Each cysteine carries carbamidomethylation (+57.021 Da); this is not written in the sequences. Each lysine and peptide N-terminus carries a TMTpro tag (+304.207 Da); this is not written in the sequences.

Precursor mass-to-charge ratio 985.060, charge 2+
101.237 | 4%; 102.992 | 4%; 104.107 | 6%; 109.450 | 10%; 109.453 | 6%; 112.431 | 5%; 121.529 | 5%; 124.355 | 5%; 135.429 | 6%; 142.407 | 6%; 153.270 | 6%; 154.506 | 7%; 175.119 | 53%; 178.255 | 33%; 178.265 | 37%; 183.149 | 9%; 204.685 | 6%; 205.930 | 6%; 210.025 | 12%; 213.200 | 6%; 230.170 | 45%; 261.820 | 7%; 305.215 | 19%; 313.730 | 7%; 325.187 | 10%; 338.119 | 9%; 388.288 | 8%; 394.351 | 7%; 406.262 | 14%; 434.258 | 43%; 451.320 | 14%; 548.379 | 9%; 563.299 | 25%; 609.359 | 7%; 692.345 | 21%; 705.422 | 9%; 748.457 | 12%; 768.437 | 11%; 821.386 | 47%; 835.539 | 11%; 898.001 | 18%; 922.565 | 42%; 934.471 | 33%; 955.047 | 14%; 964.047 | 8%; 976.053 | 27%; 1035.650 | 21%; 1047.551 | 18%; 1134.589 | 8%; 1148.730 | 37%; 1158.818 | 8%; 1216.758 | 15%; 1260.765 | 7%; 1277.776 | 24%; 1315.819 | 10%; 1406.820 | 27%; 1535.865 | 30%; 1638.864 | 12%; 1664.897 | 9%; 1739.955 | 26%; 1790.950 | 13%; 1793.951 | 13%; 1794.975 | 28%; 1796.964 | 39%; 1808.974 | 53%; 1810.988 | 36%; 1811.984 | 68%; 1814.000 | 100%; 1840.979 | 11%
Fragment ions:
175.119 → y1 +R
835.539 → y4 +LKD
922.565 → y5 +S
1035.650 → y6 +I
1148.730 → y7 +L
1277.776 → y8 +E
1406.820 → y9 +E
1535.865 → y10 +E
768.437 → y10^2+
434.258 → b1 +E
563.299 → b2 +E
692.345 → b3 +E
821.386 → b4 +E
934.471 → b5 +L
1047.551 → b6 +I
1134.589 → b7 +S
898.001 → b10^2+ +LKD
705.422 → y3-NH3
1260.765 → y8-NH3
406.262 → a1
976.053 → parent-H2O^2+
748.457 → internal SLKD
305.215 → tag ion
ID: EEEELISLKDR
How sure: 0.99
Mods: only the fixed ones
Molecular formula: C73[13C]14H147N17[15N]4O29
Matched intensity: 42%
Backbone bonds with an ion: 8 of 10

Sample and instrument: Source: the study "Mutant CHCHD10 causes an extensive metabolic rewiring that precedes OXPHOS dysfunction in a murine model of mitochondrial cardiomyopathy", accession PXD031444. Sample source (organism): Mus musculus. Digestion enzyme: trypsin. Precursors were fragmented using HCD; instrument: Orbitrap Fusion Lumos.